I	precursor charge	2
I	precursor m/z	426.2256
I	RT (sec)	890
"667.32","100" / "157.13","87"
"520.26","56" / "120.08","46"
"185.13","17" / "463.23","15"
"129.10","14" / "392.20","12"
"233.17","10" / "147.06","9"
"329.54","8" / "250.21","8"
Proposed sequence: ALFGAC(pam)AK
P(correct): 75%
Precursor neutral mass: 850.437 Da
Peak identities: 120.08 immonium F, 129.10 y1-18, 157.13 a2, 185.13 b2, 392.20 y3, 463.23 y4, 520.26 y5, 667.32 y6

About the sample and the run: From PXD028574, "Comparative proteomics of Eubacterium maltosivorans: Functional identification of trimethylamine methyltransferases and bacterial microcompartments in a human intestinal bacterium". Sample origin: Eubacterium maltosivorans. Conditions of this sample: material: cells; medium: basal medium with 2.5 g/L peptone and 2.5 g/L yeast extract; time: late exponential phase. Proteolytic enzyme: trypsin. MS instrument: Orbitrap Exploris 480 | fragmentation: HCD.